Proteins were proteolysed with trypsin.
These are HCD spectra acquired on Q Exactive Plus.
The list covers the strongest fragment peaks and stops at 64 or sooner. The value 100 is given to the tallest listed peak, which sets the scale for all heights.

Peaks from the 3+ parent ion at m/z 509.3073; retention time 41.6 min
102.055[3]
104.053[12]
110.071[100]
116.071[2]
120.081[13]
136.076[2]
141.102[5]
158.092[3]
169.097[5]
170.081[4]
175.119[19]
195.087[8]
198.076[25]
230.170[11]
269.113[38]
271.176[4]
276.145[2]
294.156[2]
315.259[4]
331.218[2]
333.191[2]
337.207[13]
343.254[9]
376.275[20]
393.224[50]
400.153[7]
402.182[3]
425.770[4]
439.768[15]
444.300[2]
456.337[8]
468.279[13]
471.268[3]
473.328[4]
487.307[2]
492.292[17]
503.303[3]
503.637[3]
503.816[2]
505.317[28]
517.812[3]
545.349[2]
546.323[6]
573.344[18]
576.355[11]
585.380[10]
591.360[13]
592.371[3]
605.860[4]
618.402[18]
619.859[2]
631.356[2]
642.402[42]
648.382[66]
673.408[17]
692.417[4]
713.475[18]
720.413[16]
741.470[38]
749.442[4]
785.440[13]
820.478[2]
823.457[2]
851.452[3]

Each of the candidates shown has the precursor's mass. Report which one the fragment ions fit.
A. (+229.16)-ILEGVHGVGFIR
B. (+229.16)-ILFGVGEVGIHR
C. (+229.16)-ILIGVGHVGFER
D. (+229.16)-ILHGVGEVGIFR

Option: A; peptide: (+229.16)-ILEGVHGVGFIR.

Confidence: 99%
Explained peaks: E immonium = 102.06; H immonium = 110.07; F immonium = 120.08; y1-NH3 = 158.09; y1 = 175.12; internal HG = 195.09; whole tag = 230.17; y2-NH3 = 271.18; internal GVH = 294.16; a1 = 315.26; b1 = 343.25; y7^2 = 393.22; b6^2 = 439.77; b2 = 456.34; b7^2 = 468.28; y9^2 = 471.27; y4 = 492.29; prec-H2O^3 = 503.30; prec-H2O^3 M+1 = 503.64; b8^2 = 517.81; b9^2 = 546.32; b3 = 585.38; y5 = 591.36; b10^2 = 619.86; y6-NH3 = 631.36; b4 = 642.40; y6 = 648.38; a5 = 713.48; b5 = 741.47; y7 = 785.44